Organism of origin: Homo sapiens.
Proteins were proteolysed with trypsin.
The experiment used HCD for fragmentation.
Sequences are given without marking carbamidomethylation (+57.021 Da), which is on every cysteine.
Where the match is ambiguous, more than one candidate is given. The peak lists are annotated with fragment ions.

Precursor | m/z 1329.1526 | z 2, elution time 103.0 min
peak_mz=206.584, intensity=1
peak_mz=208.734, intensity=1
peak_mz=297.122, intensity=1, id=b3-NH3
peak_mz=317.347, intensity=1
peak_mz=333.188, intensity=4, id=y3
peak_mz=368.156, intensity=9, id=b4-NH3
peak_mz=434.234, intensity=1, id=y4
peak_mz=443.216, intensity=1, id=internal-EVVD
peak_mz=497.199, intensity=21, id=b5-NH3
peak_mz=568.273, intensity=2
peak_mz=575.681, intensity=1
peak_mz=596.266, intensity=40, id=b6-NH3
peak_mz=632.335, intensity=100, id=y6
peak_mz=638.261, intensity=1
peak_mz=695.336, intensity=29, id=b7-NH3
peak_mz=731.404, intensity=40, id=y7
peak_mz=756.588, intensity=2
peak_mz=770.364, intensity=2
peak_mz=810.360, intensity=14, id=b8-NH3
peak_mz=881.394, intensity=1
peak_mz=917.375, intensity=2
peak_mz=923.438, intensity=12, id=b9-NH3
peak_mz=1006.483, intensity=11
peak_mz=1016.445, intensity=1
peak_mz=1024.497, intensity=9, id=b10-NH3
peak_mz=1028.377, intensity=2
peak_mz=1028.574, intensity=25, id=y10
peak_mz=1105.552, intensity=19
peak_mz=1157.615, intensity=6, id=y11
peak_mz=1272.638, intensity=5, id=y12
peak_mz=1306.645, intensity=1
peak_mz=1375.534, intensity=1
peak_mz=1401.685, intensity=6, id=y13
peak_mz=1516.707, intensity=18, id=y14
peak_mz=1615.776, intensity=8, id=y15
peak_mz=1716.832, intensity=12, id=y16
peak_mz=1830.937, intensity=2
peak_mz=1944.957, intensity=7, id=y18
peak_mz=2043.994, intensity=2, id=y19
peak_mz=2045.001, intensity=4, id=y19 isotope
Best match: QNAAEVVDLTVDEDEPTVVPTTSAR as its M+1 isotope
Certainty: probable
PTMs: none | Molecular formula: C111H182N30O45 | Calculated mass: 2655.2875 Da | Intensity explained: 88% | Bond coverage: 13 of 24 | From protein: E3 ubiquitin-protein ligase Arkadia (RNF111, Q6ZNA4) | Residues: 377-401